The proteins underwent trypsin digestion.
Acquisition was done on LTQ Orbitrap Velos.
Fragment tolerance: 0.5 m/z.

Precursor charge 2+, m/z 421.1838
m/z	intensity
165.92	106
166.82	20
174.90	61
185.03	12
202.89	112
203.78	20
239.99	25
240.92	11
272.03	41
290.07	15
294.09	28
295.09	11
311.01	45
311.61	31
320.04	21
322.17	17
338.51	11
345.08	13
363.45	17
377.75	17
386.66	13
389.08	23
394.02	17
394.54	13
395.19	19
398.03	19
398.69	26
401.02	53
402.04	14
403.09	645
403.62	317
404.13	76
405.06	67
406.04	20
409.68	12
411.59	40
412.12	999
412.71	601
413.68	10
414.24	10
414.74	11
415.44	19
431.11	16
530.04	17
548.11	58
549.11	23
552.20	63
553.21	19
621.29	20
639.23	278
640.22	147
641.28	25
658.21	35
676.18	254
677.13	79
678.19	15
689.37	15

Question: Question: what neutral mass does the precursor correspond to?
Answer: Taking the proton mass 1.00728 off the m/z and then multiplying by 2 gives 840.353 Da.

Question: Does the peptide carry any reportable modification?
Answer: Nope.

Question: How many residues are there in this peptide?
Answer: Peptide length = 7 residues.

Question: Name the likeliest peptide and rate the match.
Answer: DSSEEFK
Confidence: 95%

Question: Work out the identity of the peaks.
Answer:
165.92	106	unknown
166.82	20	unknown
174.90	61	unknown
185.03	12	unknown
202.89	112	b2+
203.78	20	unknown
239.99	25	unknown
240.92	11	unknown
272.03	41	b3-H2O+
290.07	15	unknown
294.09	28	y2+
295.09	11	unknown
311.01	45	unknown
311.61	31	unknown
320.04	21	unknown
322.17	17	unknown
338.51	11	unknown
345.08	13	unknown
363.45	17	unknown
377.75	17	unknown
386.66	13	unknown
389.08	23	unknown
394.02	17	unknown
394.54	13	unknown
395.19	19	unknown
398.03	19	unknown
398.69	26	unknown
401.02	53	b4-H2O+
402.04	14	b4-H2O+ isotope
403.09	645	unknown
403.62	317	unknown
404.13	76	unknown
405.06	67	unknown
406.04	20	unknown
409.68	12	unknown
411.59	40	unknown
412.12	999	parent-H2O++
412.71	601	unknown
413.68	10	unknown
414.24	10	unknown
414.74	11	unknown
415.44	19	unknown
431.11	16	unknown
530.04	17	unknown
548.11	58	b5+
549.11	23	b5+ isotope
552.20	63	y4+
553.21	19	y4+ isotope
621.29	20	y5-H2O+
639.23	278	y5+
640.22	147	y5+ isotope
641.28	25	unknown
658.21	35	unknown
676.18	254	unknown
677.13	79	unknown
678.19	15	unknown
689.37	15	unknown

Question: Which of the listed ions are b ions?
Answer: b2 and b5.

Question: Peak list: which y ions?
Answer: y2, y4 and y5.